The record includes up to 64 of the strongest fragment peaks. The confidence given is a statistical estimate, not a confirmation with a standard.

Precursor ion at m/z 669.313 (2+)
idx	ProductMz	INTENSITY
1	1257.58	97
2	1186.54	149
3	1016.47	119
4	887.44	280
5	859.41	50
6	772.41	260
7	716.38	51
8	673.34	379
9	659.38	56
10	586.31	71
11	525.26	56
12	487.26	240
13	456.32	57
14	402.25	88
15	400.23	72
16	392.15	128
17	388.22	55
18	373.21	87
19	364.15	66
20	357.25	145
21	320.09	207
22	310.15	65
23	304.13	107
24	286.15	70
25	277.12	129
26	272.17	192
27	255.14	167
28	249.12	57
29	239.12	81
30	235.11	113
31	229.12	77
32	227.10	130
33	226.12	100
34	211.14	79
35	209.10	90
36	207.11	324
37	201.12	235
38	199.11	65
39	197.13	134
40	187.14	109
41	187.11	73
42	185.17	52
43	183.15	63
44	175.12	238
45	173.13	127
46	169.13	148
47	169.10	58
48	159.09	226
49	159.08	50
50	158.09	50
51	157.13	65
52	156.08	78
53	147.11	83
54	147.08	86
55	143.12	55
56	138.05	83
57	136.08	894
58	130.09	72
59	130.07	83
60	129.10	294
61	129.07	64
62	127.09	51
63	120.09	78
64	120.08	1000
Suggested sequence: SSFEDVWSQPR (confidence 99%)
PTMs: none; Explained intensity: 40%; Bonds covered: 8 of 10; Measured neutral mass: 1336.611 Da
Assignments: imm. F at 120.08, a2 at 147.08, y1-NH3 at 158.09, imm. W at 159.09, y1 at 175.12, y2-NH3 at 255.14, y2 at 272.17, b3-H2O at 304.13, int. SFE at 364.15, int. FED at 392.15, y3 at 400.23, y4 at 487.26, y5 at 673.34, y6 at 772.41, y7 at 887.44, y8 at 1016.47

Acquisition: Sample details: material: conidial surface peptides (trypsin shaving); medium: potato dextrose agar. Protease used: trypsin. Recorded on Q Exactive HF.